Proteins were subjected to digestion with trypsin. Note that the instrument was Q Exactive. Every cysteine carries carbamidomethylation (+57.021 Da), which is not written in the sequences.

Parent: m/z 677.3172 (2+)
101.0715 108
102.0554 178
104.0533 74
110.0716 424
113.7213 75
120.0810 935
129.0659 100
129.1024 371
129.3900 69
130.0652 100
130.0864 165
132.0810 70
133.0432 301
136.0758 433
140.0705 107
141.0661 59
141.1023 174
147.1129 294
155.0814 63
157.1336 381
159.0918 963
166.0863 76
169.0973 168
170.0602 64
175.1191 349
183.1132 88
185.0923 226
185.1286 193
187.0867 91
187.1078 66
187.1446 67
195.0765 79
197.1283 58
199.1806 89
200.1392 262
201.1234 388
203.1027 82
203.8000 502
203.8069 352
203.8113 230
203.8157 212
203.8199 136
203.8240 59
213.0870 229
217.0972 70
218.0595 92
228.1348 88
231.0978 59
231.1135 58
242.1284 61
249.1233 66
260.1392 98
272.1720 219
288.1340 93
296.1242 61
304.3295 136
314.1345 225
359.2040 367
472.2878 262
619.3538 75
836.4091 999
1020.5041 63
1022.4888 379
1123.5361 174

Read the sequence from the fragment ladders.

A precursor at m/z 677.3172 with charge 2+ means a neutral mass of 1352.620 Da.

Starting from water plus a proton (19.018), the y series reads from the C-terminus:
y1 175.1191: +156.1013 = R
y2 272.1720: +97.0529 = P
y3 359.2040: +87.0320 = S
y4 472.2878: +113.0838 = L/I
y5 619.3538: +147.0660 = F
y7 836.4091: +217.0553 = a mass that would fit C(+57.02) + G
y8 1022.4888: +186.0797 = W
y9 1123.5361: +101.0473 = T
MH+ minus the last y ion: 230.09 = a mass that would fit E + T, or M + V

Putting the steps together: (230.09 Da)TW(217.0553 Da)FLSPR. This is not a full sequence. L stands for leucine or isoleucine, which have the same mass.

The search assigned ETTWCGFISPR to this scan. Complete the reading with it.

230.09 Da is ET, whose residues add up to 230.090.
217.0553 Da is C(cam)G, whose residues add up to 217.052.
Calculated mass 1352.618 Da; observed 1352.620 Da.

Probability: 0.99
Ions assigned: 102.0554 (a_1), 120.0810 (immonium F), 133.0432 (immonium C(cam)), 159.0918 (immonium W), 175.1191 (y_1), 183.1132 (internal IS-H2O), 185.0923 (internal SP), 201.1234 (internal IS), 203.1027 (a_2), 213.0870 (b_2-H2O), 218.0595 (internal CG), 231.0978 (b_2), 260.1392 (internal TW-CO), 272.1720 (y_2), 288.1340 (internal TW), 314.1345 (b_3-H2O), 359.2040 (y_3), 472.2878 (y_4), 619.3538 (y_5), 836.4091 (y_7), 1022.4888 (y_8), 1123.5361 (y_9)